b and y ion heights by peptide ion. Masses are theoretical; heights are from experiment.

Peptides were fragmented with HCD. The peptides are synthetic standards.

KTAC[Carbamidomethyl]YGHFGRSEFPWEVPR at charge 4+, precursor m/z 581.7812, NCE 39
1012.465 / 9 "y16++"
932.450 / 19 "y15++"
850.918 / 19 "y14++"
822.408 / 8 "y13++"
783.415 / 22 "y6"
771.351 / 8 "b13++"
753.878 / 21 "y12++"
697.817 / 8 "b12++"
686.362 / 22 "y5"
680.344 / 12 "y11++"
500.283 / 36 "y4"
392.211 / 9 "y6++"
371.240 / 22 "y3"
272.172 / 21 "y2"
230.150 / 6 "b2"
175.119 / 100 "y1"

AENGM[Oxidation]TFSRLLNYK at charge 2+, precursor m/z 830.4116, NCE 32
1350.647 / 33 "b12"
1236.604 / 32 "b11"
1141.636 / 66 "y9"
1123.520 / 23 "b10"
1040.589 / 52 "y8"
1010.436 / 9 "b9"
893.520 / 56 "y7"
806.488 / 12 "y6"
730.372 / 76 "y12++"
675.827 / 7 "b12++"
673.350 / 28 "y11++"
562.264 / 8 "b10++"
537.303 / 23 "y4"
505.722 / 10 "b9++"
424.219 / 79 "y3"
372.151 / 24 "b4"
315.130 / 13 "b3"
310.176 / 100 "y2"
201.087 / 56 "b2"
147.113 / 57 "y1"

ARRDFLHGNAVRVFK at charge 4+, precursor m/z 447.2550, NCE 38
890.521 / 9 "y8"
833.499 / 4 "y7"
759.426 / 2 "b6"
719.456 / 9 "y6"
697.382 / 1 "b12++"
648.419 / 8 "y5"
646.342 / 3 "b5"
619.331 / 11 "b11++"
569.797 / 15 "b10++"
549.351 / 8 "y4"
547.302 / 6 "b14+++"
534.278 / 30 "b9++"
520.292 / 5 "y13+++"
514.293 / 8 "y9++"
499.274 / 7 "b4"
498.280 / 17 "b13+++"
477.257 / 17 "b8++"
468.258 / 2 "y12+++"
465.257 / 50 "b12+++"
448.746 / 21 "b7++"
445.764 / 3 "y8++"
417.253 / 1 "y7++"
413.223 / 2 "b11+++"
393.250 / 3 "y3"
384.247 / 3 "b3"
380.217 / 59 "b6++"
360.232 / 3 "y6++"
356.521 / 23 "b9+++"
343.198 / 3 "y9+++"
323.675 / 37 "b5++"
318.507 / 7 "b8+++"
299.500 / 33 "b7+++"
294.181 / 11 "y2"
250.140 / 100 "b4++"
228.146 / 3 "b2"
197.128 / 2 "y3++"
192.627 / 10 "b3++"
167.096 / 2 "b4+++"
147.113 / 32 "y1"

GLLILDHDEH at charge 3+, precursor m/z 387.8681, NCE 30
878.400 / 13 "y7"
765.316 / 100 "y6"
652.232 / 69 "y5"
537.205 / 64 "y4"
496.246 / 10 "y8++"
439.704 / 48 "y7++"
400.146 / 36 "y3"
383.162 / 89 "y6++"
326.620 / 24 "y5++"
285.119 / 27 "y2"
284.197 / 6 "b3"
269.106 / 19 "y4++"
171.113 / 39 "b2"
156.077 / 50 "y1"

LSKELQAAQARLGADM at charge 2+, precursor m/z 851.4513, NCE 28
1373.684 / 36 "y13"
1244.642 / 55 "y12"
1131.557 / 82 "y11"
1003.499 / 100 "y10"
932.462 / 73 "y9"
861.425 / 45 "y8"
841.478 / 18 "b8"
794.909 / 36 "y15++"
776.926 / 73 "b15++"
770.441 / 27 "b7"
751.393 / 73 "y14++"
733.366 / 27 "y7"
719.412 / 27 "b14++"
699.404 / 27 "b6"
683.894 / 9 "b13++"
662.329 / 27 "y6"
655.383 / 9 "b12++"
571.345 / 36 "b5"
458.261 / 55 "b4"
329.218 / 18 "b3"

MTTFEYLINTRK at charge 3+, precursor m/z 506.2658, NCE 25
1036.579 / 3 "y8"
907.536 / 5 "y7"
773.317 / 1 "b6"
744.473 / 6 "y6"
693.375 / 92 "y11++"
642.851 / 100 "y10++"
631.389 / 12 "y5"
592.327 / 32 "y9++"
518.793 / 10 "y8++"
518.305 / 13 "y4"
454.272 / 4 "y7++"
404.262 / 2 "y3"
316.198 / 2 "y5++"
233.095 / 16 "b2"

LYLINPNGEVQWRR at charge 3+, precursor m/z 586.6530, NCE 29
885.483 / 1 "b8"
822.934 / 23 "y13++"
741.402 / 100 "y12++"
684.860 / 53 "y11++"
628.318 / 48 "y10++"
571.297 / 32 "y9++"
522.770 / 1 "y8++"
390.239 / 9 "b3"
277.155 / 29 "b2"
175.119 / 2 "y1"

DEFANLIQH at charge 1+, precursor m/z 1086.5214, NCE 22
971.495 / 21 "y8"
931.452 / 42 "b8"
842.452 / 18 "y7"
803.393 / 79 "b7"
695.383 / 12 "y6"
690.309 / 100 "b6"
624.346 / 16 "y5"
577.225 / 16 "b5"
510.303 / 15 "y4"
463.182 / 3 "b4"
397.219 / 47 "y3"
284.135 / 39 "y2"
156.077 / 6 "y1"

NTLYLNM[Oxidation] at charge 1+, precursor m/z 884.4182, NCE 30
605.329 / 5 "b5"
556.244 / 20 "y4"
492.245 / 48 "b4"
393.180 / 42 "y3"
329.182 / 93 "b3"
280.096 / 100 "y2"
216.098 / 67 "b2"
166.053 / 33 "y1"

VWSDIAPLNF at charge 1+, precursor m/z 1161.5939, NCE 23
996.515 / 9 "b9"
882.472 / 9 "b8"
876.446 / 3 "y8"
769.388 / 3 "b7"
674.387 / 2 "y6"
672.335 / 25 "b6"
601.298 / 4 "b5"
561.303 / 26 "y5"
490.266 / 100 "y4"
488.214 / 2 "b4"
280.129 / 4 "y2"

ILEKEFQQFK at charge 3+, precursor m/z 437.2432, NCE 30
826.409 / 11 "y6"
760.424 / 20 "b6"
697.367 / 67 "y5"
613.356 / 100 "b5"
550.298 / 88 "y4"
542.277 / 12 "y8++"
484.313 / 68 "b4"
422.240 / 53 "y3"
349.187 / 16 "y5++"
294.181 / 77 "y2"
227.175 / 18 "b2"
147.113 / 84 "y1"

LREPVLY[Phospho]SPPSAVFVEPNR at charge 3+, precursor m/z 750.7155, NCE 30
1489.745 / 4 "b13"
1390.677 / 3 "b12"
1212.637 / 11 "y11"
1115.584 / 64 "y10"
1038.502 / 72 "b8"
1018.532 / 20 "y9"
951.470 / 19 "b7"
931.500 / 13 "y8"
860.462 / 28 "y7"
761.394 / 91 "y6"
745.376 / 10 "b13++"
708.440 / 28 "b6"
695.842 / 9 "b12++"
614.326 / 46 "y5"
606.822 / 100 "y11++"
595.356 / 24 "b5"
568.281 / 4 "b9++"
558.296 / 11 "y10++"
519.755 / 4 "b8++"
515.257 / 31 "y4"
476.239 / 16 "b7++"
399.235 / 10 "b3"
386.215 / 40 "y3"
381.201 / 4 "y6++"
175.119 / 15 "y1"